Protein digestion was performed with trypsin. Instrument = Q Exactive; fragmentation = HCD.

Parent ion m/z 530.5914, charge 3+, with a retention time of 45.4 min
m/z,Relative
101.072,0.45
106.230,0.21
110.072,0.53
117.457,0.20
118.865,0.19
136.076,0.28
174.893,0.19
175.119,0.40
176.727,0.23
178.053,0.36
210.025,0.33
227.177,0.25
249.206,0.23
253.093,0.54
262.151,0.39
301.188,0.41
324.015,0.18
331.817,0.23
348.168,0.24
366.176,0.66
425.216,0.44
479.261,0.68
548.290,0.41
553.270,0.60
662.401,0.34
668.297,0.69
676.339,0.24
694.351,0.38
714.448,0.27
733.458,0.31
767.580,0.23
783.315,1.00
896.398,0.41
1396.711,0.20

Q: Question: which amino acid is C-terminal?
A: Arginine (R).

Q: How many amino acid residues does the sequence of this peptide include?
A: Residue count: 13.

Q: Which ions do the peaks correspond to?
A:
mz,ion
175.119,y1 +R
262.151,y2 +S
425.216,y3 +Y
553.270,y4 +Q
668.297,y5 +D
253.093,b2 +HD
366.176,b3 +L
479.261,b4 +L
694.351,b6 +SQ
348.168,b3-H2O
676.339,b6-H2O
227.177,int(LL)
101.072,immonium Q
110.072,immonium H
136.076,immonium Y

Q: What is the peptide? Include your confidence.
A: HDLLSQLDDQYSR
ID confidence: 99%

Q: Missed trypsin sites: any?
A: Missed sites: 0.

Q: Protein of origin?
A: Signal transducer and activator of transcription 1-alpha/beta (STAT1, P42224), residues 58 to 70.